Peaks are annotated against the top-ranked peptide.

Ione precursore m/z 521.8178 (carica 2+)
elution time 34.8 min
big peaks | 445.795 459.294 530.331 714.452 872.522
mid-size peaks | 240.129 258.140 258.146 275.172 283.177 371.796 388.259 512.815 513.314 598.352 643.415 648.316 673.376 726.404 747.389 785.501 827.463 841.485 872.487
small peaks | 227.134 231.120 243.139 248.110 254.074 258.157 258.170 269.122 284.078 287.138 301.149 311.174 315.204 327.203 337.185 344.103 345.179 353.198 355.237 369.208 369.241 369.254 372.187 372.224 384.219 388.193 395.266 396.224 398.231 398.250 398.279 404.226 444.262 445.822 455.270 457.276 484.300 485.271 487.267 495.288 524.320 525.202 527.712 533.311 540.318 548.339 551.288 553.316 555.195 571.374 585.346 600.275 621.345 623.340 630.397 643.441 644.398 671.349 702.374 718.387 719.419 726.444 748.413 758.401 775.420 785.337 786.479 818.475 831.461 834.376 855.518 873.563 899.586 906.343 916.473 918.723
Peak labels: {"b(3)": 258.146, "y(2)": 275.172, "b(4)-H2O": 311.174, "int AALA": 327.203, "y(3)": 388.259, "y(4)": 459.294, "y(10)-H2O^2+": 484.300, "precursor-H2O^2+": 512.815, "precursor-H2O^2+ isotope": 513.314, "y(5)": 530.331, "y(6)": 643.415, "y(7)": 714.452, "y(9)": 872.522}
Match: GISAALAAIQK, 99%
Mods: none
Theoretical neutral mass: 1041.6182 Da
Mass error: +2.7 ppm
Explained intensity: 42%
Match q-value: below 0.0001
Protein match: Uncharacterized protein (BruAb1_0078, Q57FT8)
Protein positions: 155-165
Organism: Brucella abortus
Residues whose order the peaks leave open: G1-I2, Q10-K11

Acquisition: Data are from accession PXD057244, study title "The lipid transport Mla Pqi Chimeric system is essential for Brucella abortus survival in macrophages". This sample is of Brucella abortus origin. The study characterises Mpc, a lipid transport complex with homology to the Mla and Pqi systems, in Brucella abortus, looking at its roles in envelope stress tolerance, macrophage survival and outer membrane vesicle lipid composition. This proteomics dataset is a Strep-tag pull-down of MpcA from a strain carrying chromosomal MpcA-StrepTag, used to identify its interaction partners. Sample conditions: material: cell lysate; extract: Strep-tag affinity pull-down of MpcA (MagStrep XT beads). The proteins had been digested by trypsin. Acquired on timsTOF Pro.